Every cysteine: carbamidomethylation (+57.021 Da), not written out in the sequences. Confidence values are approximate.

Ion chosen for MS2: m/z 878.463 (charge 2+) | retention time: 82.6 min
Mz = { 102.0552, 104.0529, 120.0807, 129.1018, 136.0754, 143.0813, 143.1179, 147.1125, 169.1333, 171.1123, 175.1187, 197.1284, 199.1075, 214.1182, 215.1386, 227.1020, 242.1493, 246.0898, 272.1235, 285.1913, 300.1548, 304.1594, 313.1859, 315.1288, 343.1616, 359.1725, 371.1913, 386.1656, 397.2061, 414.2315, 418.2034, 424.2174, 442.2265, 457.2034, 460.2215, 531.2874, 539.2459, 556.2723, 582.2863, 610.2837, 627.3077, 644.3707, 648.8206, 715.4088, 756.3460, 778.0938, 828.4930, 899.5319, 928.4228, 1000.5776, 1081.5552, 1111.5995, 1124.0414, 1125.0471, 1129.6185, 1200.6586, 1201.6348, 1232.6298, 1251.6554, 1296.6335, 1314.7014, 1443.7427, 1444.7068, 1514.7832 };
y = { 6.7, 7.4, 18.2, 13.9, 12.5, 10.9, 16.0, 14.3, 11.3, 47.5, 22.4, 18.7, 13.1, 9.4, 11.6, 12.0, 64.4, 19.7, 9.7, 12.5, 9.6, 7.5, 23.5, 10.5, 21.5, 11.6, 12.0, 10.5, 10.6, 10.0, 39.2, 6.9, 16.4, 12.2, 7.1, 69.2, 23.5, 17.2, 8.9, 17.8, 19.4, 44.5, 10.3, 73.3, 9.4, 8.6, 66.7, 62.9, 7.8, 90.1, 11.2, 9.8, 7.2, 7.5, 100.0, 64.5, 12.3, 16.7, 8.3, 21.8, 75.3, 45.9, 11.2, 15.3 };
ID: VAAAENAETALAIINER 0.99
PTMs: none
Molecular formula: C74H126N22O27
Calculated monoisotopic mass: 1754.9163 Da
Matched intensity: 77%
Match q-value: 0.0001
Measured neutral mass: 1754.911 Da
Stretches of unproven order: V1-A2
Peaks accounted for: E immonium (102.0552); internal AA (143.0813); a2 (143.1179); b2 (171.1123); y1 (175.1187); internal AAA (214.1182); b3 (242.1493); internal AAE (272.1235); a4 (285.1913); y2 (304.1594); b4 (313.1859); internal AEN (315.1288); internal AAAE (343.1616); internal AAEN (386.1656); a5 (414.2315); y3 (418.2034); b5-H2O (424.2174); b5 (442.2265); y4 (531.2874); b6-NH3 (539.2459); b6 (556.2723); b7-NH3 (610.2837); b7 (627.3077); y5 (644.3707); y6 (715.4088); b8 (756.3460); y7 (828.4930); y8 (899.5319); y9 (1000.5776); y10-H2O (1111.5995); y10 (1129.6185); y11 (1200.6586); y12 (1314.7014); y13 (1443.7427); y14 (1514.7832)

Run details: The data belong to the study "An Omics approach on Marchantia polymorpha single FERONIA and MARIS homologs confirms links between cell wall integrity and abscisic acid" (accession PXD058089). Source species: Marchantia polymorpha. Sample conditions: run type: fraction series; material: thallus with rhizoids; pooled conditions: Tak-1, Tak-2, Mpfer-1, Mpmri-1; extract: strong cation exchange fractionation; fraction: SCX fraction 6. Digestion was done with trypsin. Peptides were fragmented with HCD and the spectra were recorded on Q Exactive Plus.